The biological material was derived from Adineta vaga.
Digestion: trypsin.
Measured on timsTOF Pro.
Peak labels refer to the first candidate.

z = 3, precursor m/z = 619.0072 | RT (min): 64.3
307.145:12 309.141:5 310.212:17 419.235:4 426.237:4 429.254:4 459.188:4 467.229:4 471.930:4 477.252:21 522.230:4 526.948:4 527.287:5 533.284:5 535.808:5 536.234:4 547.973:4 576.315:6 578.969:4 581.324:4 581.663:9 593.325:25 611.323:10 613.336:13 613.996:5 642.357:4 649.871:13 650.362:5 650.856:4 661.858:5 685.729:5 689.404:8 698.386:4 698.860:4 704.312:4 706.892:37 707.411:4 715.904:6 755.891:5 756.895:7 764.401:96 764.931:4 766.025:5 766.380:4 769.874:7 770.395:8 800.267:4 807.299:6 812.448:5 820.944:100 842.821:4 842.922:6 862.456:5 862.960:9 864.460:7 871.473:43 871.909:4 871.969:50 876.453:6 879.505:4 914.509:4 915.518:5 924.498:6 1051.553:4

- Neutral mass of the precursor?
  1854.000 Da; that is (m/z − 1.00728) times 3.

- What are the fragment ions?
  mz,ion
307.145,y2 +C[Carbamidomethyl]K
477.252,y4 +GL
576.315,y5 +V
689.404,y6 +L
914.509,y8 +PQ
535.808,y9(2+) +R
593.325,y10(2+) +D
649.871,y11(2+) +L
706.892,y12(2+) +N
764.401,y13(2+) +D
820.944,y14(2+) +L
871.473,y15(2+) +T
527.287,y9-NH3(2+)
698.386,y12-NH3(2+)
755.891,y13-NH3(2+)
862.456,y15-H2O(2+)
862.960,y15-NH3(2+)
310.212,b3-H2O
613.336,prec-NH3(3+)
871.969,y15(2+) M+1
915.518,y8 M+1

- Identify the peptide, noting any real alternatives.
  - LTLDNLDRPQLVGLC[Carbamidomethyl]K 99%

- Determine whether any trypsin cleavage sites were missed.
  There are none.

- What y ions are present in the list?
  y2, y4, y5, y6, y8, y9, y10, y11, y12, y13, y14 and y15.

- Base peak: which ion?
  m/z 820.944 is y14(2+): the last 14 residues (LDNLDRPQLVGLCK), charge 2+.